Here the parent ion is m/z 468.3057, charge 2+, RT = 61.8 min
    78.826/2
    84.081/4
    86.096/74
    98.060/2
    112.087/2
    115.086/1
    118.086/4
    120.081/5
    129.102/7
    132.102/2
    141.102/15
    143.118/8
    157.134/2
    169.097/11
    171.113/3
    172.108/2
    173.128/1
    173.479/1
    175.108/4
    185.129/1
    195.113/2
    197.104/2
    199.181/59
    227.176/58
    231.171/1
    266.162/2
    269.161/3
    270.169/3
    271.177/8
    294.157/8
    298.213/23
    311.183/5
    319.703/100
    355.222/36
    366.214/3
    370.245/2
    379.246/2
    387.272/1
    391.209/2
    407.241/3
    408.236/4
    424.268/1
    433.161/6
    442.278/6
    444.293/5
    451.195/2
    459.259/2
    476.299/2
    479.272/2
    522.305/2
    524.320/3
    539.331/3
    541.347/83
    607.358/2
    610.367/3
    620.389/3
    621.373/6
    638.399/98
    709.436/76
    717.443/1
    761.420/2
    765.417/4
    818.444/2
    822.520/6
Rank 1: LLAPPGRLV
Confidence: firm
Explained intensity: 86%
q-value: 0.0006
Organism: Homo sapiens
Precursor neutral mass: 934.597 Da
Residues the ladder does not order: none
Identified fragments: 118.086 = y1, 231.171 = y2, 387.272 = y3, 444.293 = y4, 541.347 = y5, 271.177 = y5²⁺, 638.399 = y6, 319.703 = y6²⁺, 709.436 = y7, 355.222 = y7²⁺, 822.520 = y8, 227.176 = b2, 298.213 = b3, 370.245 = y3-NH3, 524.320 = y5-NH3, 621.373 = y6-NH3, 199.181 = a2, 141.102 = internal AP-CO, 157.134 = internal LA-CO, 169.097 = internal AP, 185.129 = internal LA, 195.113 = internal PP, 311.183 = internal PGR, 408.236 = internal PPGR, 424.268 = internal PGRL, 86.096 = imm. L/I, 112.087 = imm. R-NH3

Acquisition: Material from Homo sapiens was analysed. Sample details: run type: fraction series; strain: SK-N-MC expressing HLA-A*02:01; material: cells; health: Ewing sarcoma; treatment: interferon gamma; dose: 100 IU/mL; time: 24 h; extract: HLA class I peptides (bb7.2 immunoprecipitation); fraction: 1. Which protease was used? None; the peptides were measured undigested. MS/MS on Orbitrap Fusion, fragmentation by HCD.